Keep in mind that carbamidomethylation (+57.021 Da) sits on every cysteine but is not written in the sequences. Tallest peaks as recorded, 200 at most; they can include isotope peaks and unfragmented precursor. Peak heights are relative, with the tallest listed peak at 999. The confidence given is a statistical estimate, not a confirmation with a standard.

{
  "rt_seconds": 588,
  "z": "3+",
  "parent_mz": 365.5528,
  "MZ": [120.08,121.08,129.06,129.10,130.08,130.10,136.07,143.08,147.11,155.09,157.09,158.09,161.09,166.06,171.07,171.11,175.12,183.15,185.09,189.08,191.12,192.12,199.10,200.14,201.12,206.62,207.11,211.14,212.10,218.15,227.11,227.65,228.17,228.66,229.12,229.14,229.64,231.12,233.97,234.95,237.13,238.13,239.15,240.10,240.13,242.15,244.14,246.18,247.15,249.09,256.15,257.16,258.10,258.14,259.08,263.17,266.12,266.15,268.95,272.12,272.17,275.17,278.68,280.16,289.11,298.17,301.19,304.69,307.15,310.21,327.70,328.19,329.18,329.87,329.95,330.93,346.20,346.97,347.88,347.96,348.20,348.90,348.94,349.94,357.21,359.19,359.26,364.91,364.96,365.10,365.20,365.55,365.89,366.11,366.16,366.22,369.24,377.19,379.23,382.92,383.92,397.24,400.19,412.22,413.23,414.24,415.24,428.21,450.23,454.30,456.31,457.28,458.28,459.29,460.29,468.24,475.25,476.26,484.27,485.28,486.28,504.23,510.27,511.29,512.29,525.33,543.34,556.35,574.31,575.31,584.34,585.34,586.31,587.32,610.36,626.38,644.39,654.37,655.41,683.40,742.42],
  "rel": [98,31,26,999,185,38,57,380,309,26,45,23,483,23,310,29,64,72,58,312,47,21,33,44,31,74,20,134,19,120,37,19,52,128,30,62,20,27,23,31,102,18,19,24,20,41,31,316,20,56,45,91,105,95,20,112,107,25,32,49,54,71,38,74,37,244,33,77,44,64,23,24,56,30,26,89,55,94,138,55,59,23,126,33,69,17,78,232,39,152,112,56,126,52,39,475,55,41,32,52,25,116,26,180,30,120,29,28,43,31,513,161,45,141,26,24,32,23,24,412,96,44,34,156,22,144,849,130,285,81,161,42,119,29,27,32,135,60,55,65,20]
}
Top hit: SRLGAVVHQK [probable]
Modifications: none
Molecular formula: C47H83N17O13
Theoretical neutral mass: 1093.6356 Da
Backbone bonds with an ion: 7 of 9
Order not shown by the fragments: S1-R2, L3-G4
What each peak is: 129.10 y1-H2O+, 130.08 y1-NH3+, 130.10 y1-H2O+ isotope, 147.11 y1+, 206.62 y3++, 227.11 b2-NH3+, 244.14 b2+, 256.15 y4++, 257.16 y2-H2O+, 258.14 y2-NH3+, 275.17 y2+, 365.55 precursor+++, 412.22 y3+, 413.23 y3+ isotope, 414.24 b4+, 415.24 b4+ isotope, 457.28 a5+, 458.28 a5+ isotope, 485.28 b5+, 486.28 b5+ isotope, 511.29 y4+, 512.29 y4+ isotope, 556.35 a6+, 584.34 b6+, 585.34 b6+ isotope, 610.36 y5+, 655.41 a7+, 683.40 b7+

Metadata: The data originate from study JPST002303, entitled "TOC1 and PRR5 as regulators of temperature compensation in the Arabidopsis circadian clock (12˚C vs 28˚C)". Derived from Arabidopsis thaliana. Protease: trypsin. Instrument = Orbitrap Exploris 480; fragmentation = HCD.